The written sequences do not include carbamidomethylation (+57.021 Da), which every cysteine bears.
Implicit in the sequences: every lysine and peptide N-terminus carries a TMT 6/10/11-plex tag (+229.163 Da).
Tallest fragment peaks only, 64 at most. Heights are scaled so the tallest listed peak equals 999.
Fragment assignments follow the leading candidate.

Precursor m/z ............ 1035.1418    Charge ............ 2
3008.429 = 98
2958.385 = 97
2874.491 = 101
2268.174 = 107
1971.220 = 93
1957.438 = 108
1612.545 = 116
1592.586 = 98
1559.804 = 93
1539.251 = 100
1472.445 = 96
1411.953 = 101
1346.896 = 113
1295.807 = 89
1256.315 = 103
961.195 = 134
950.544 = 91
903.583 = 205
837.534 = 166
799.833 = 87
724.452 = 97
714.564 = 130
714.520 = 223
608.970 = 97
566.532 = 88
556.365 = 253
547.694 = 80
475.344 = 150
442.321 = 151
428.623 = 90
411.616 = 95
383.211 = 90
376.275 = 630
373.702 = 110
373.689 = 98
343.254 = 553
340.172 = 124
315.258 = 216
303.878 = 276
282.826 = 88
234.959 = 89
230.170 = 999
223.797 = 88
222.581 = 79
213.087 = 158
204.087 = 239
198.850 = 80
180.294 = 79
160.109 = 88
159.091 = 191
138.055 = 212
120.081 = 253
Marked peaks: 376.28: y1 +K, 475.34: y2 +V, 903.58: y6, 343.25: b1 +L, 442.32: b2 +V, 556.37: b3 +N, 724.45: b5 +PA, 837.53: b6 +L, 315.26: a1, 120.08: immonium F, 230.17: tag ion
Proposed sequence: LVNPALSELPAFLVK, very strong
Formula: C93[13C]8H167N19[15N]2O24 | Error: -0.6 ppm | Matched intensity: 44% | Measured neutral mass: 2068.269 Da

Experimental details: Cleavage enzyme: trypsin. Mass spectrometer used: Q Exactive HF. The peak lists were processed by MaxQuant, which moves fragments of known charge to their 1+ m/z.